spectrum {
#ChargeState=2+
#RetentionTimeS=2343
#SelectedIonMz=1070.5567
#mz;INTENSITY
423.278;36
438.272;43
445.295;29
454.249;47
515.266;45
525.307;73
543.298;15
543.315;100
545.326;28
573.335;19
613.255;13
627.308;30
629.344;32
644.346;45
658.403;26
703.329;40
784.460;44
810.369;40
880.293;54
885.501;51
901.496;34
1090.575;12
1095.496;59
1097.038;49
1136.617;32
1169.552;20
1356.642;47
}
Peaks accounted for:
y5+: 573.34
y12+: 1356.64
b6+: 543.32
b8+: 784.46
b9+: 885.50
b6-H2O+: 525.31
Best candidate: TLSVAAIQTSYGM[Oxidation]DLQANIK, weak
Measured neutral mass: 2139.099 Da

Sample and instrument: The sample originates from Caulobacter vibrioides NA1000. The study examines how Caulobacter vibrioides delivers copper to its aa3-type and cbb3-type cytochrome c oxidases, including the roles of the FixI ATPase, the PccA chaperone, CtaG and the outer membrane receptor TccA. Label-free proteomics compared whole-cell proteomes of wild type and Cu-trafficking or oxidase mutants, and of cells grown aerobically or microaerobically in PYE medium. Conditions of this sample: strain: NA1000; material: whole cells. Peptides were generated by digestion with trypsin. The instrument was timsTOF Pro.